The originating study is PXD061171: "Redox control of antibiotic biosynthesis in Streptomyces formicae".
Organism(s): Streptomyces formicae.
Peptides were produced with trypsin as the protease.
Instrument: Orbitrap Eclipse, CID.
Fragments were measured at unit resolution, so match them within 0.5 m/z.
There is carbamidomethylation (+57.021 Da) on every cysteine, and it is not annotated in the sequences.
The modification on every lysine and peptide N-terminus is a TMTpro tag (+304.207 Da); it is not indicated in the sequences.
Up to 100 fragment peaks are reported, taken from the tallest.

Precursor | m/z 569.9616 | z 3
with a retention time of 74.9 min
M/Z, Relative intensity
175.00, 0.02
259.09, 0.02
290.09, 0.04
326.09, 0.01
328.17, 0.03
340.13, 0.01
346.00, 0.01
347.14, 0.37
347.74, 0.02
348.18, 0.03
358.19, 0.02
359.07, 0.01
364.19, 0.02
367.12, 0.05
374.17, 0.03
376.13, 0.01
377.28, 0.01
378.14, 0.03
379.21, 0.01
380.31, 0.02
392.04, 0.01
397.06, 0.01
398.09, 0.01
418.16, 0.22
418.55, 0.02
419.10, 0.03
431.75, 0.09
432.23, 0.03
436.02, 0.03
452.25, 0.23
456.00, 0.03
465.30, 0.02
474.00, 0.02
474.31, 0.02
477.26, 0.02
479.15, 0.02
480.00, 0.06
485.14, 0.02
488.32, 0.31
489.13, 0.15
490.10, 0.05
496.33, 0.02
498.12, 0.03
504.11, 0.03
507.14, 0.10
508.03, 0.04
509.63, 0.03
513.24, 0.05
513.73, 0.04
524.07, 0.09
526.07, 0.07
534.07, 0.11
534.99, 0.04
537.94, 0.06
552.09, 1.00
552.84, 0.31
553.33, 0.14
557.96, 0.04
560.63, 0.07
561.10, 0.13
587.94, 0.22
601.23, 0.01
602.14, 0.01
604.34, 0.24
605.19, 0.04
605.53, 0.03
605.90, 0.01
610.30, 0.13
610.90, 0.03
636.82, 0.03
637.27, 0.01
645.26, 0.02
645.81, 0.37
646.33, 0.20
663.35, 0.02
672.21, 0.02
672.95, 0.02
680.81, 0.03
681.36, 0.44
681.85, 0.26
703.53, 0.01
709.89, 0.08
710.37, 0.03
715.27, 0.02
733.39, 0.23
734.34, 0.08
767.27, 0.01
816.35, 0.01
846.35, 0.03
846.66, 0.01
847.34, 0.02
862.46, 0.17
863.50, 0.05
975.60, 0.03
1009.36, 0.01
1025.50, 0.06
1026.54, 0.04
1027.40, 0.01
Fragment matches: y1+ 175.00, y2+ 290.09, y3+ 347.14, y4+ 418.16, y8+ 846.35, b3+ 604.34, b4+ 733.39, b5+ 862.46, b5++ 431.75, b6+ 975.60, b8++ 610.30, b9++ 645.81, b10++ 681.36, b11++ 709.89, a2+ 477.26, y9++ or b6++ 488.32, y10++ or b7++ 552.84, b3+ 13C 605.19, b4+ 13C 734.34, b5+ 13C 863.50
Top candidate: VTVEELEDAAGDR
Confidence in the match: firm
PTMs: only the fixed ones
Calculated monoisotopic mass: 1706.8647 Da
Cleavages seen: 9 of 12
Protein match: Protein translocase subunit SecA (secA, A0A291Q9L4)
Protein positions: 730-742
Observed mass: 1706.863 Da